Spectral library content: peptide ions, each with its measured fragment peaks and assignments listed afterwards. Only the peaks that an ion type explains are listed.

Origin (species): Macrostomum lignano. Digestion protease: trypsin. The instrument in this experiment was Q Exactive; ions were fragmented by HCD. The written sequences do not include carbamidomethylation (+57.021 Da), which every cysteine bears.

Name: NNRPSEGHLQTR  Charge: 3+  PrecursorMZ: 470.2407
101.072 4 imm. Q
102.055 8 imm. E
110.072 100 imm. H
112.087 2 imm. R-NH3
158.093 10 y_1-NH3
167.093 3 int(GH-CO)
175.119 23 y_1
195.088 10 int(GH)
223.156 2 int(HL-CO)
251.151 2 int(HL)
276.166 3 y_2
327.688 24 y_5(2+)
356.199 9 y_6(2+)
385.195 10 b_3
386.217 2 y_3-H2O
387.200 3 y_3-NH3
404.226 36 y_3
446.704 9 b_8(2+)
464.236 6 y_8(2+)
464.566 14 parent-NH3(3+)
503.250 3 b_9(2+)
512.765 8 y_9(2+)
517.310 67 y_4
647.831 4 y_11(2+)
670.327 6 a_6
698.325 16 b_6
711.392 3 y_6
727.346 7 a_7
738.319 3 b_7-NH3
755.345 33 b_7
840.434 2 y_7
892.405 2 b_8
927.467 2 y_8
Reliability: 0.99

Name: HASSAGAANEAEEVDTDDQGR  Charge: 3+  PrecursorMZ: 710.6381
102.056 45 imm. E
110.072 25 imm. H
173.093 13 int(EA-CO)
175.119 21 y_1
186.087 17 int(AN)
201.087 23 int(EA)
209.104 20 b_2
226.083 14 int(NE-H2O)
232.141 15 y_2
241.082 13 int(EE-H2O)
244.093 28 int(NE)
259.093 20 int(EE)
291.636 10 b_7(2+)
315.130 17 int(ANE)
327.154 10 b_8(2+)
330.130 12 int(EAE)
343.173 11 y_3-NH3
360.199 58 y_3
440.184 11 b_10-NH3(2+)
448.697 58 b_10(2+)
454.205 12 b_5
475.227 30 y_4
484.216 11 b_11(2+)
511.227 21 b_6
582.264 60 b_7
590.254 25 y_5
653.300 61 b_8
691.301 62 y_6
767.345 30 b_9
806.329 100 y_7
896.388 27 b_10
905.397 48 y_8
967.423 20 b_11
1034.439 32 y_9
1096.468 14 b_12
1163.482 25 y_10
1225.513 14 b_13
1234.520 15 y_11
Reliability: 0.99

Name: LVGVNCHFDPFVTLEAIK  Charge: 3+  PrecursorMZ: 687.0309
110.072 9 imm. H
120.081 17 imm. F
129.103 18 y_1-H2O
130.087 9 y_1-NH3
133.043 5 imm. C(cam)
147.113 16 y_1
185.165 100 a_2
187.144 5 int(TL-CO)
201.124 21 int(VT)
213.160 24 b_2
215.139 8 int(TL)
217.134 7 int(PF-CO)
243.134 6 int(LE)
245.128 5 int(PF)
260.197 9 y_2
270.181 7 b_3
314.171 4 int(LEA)
331.234 12 y_3
344.179 4 int(TLE)
400.162 5 int(HFD)
415.220 5 int(TLEA)
460.277 7 y_4
573.359 5 y_5
674.409 14 y_6
773.476 7 y_7
923.962 12 y_16(2+)
1017.599 15 y_9
1132.625 7 y_10
1279.696 6 y_11
Reliability: 0.99

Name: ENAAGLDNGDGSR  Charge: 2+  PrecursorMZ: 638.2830
102.056 14 a_1
115.087 6 int(AA-CO)
129.066 6 int(AG)
143.082 3 int(AA)
143.118 6 int(GL-CO)
158.093 7 y_1-NH3
171.113 5 int(GL)
175.119 18 y_1
186.088 6 int(NA)
216.099 3 a_2
226.083 53 b_2-H2O
227.066 6 b_2-NH3
244.093 42 b_2
297.120 71 b_3-H2O
298.104 3 b_3-NH3
315.130 34 b_3
319.172 62 y_3
357.178 3 int(AGLD)
368.157 22 b_4-H2O
425.178 14 b_5-H2O
434.201 3 y_4
491.222 15 y_5
588.238 6 y_6-NH3
605.265 51 y_6
703.264 7 y_7-NH3
720.291 67 y_7
833.376 22 y_8
872.386 3 y_9-H2O
873.372 6 y_9-NH3
890.398 100 y_9
961.435 53 y_10
1032.470 24 y_11
Reliability: 0.99

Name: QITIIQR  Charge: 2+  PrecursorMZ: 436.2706
101.071 24 a_1
112.087 3 imm. R-NH3
158.092 5 y_1-NH3
175.119 44 y_1
187.144 36 int(IT-CO)
197.128 53 int(IT-H2O)
214.155 48 a_2
215.139 13 int(IT)
224.139 20 b_2-H2O
225.123 8 b_2-NH3
242.150 14 b_2
286.151 18 y_2-NH3
303.177 25 y_2
315.202 2 a_3
325.186 8 b_3-H2O
326.171 13 b_3-NH3
328.223 2 int(ITI)
399.234 9 y_3-NH3
416.261 74 y_3
427.266 23 parent-H2O(2+)
438.270 3 b_4-H2O
529.345 29 y_4
612.382 2 y_5-H2O
613.366 2 y_5-NH3
630.392 100 y_5
743.476 7 y_6
Reliability: 0.99

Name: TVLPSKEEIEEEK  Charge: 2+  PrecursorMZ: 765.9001
129.103 29 y_1-H2O
130.087 9 y_1-NH3
147.113 19 y_1
173.129 80 a_2
201.124 100 b_2
258.144 9 y_2-H2O
276.155 12 y_2
313.186 7 int(PSK)
314.207 7 b_3
387.187 6 y_3-H2O
517.256 6 y_8(2+)
534.242 6 y_4
609.299 41 y_10(2+)
647.324 5 y_5
665.841 18 y_11(2+)
684.357 7 int(PSKEEI)
776.369 9 y_6
905.411 13 y_7
1033.499 6 y_8
1120.539 11 y_9
1217.592 53 y_10
Reliability: 0.99